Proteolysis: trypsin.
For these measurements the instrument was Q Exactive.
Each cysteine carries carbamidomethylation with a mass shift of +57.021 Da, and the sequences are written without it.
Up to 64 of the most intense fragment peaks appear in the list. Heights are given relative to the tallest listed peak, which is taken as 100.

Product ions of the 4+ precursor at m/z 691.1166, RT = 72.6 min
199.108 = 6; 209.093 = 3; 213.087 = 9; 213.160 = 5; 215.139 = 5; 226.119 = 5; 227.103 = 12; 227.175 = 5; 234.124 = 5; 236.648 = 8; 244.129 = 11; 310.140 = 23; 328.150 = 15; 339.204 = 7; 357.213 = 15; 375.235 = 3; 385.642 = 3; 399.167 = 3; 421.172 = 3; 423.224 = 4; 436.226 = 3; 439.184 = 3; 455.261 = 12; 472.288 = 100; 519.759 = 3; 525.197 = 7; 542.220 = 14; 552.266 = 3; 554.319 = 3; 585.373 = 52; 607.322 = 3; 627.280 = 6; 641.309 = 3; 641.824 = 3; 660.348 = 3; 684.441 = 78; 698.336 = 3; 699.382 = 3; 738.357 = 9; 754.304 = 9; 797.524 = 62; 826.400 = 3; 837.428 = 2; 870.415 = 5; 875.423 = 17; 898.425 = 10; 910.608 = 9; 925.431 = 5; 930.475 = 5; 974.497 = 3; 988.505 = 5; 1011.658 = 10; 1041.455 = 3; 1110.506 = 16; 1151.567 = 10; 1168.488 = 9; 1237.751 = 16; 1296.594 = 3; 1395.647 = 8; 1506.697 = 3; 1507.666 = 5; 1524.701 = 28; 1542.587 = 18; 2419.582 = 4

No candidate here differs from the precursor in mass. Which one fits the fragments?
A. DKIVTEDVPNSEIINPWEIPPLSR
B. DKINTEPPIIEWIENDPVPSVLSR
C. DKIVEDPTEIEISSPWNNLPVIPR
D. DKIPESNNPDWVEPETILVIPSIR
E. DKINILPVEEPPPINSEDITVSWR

Best fit: D

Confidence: 0.99
Peaks accounted for:
213.087	int. PD
213.160	int. LV
215.139	int. TI
226.119	b2-H2O
227.103	b2-NH3
227.175	int. IL
236.648	y4 2+
244.129	b2
310.140	int. PET-H2O
328.150	int. PET
339.204	b3-H2O
357.213	b3
375.235	y3
399.167	int. PDW
455.261	y4-NH3
472.288	y4
542.220	int. PESNN
554.319	int. PETIL
585.373	y5
627.280	int. PDWVE
684.441	y6
698.336	b12 2+
797.524	y7
898.425	b8
910.608	y8
1011.658	y9
1110.506	b10
1237.751	y11
1296.594	b11
1395.647	b12
1506.697	b13-H2O
1507.666	b13-NH3
1524.701	b13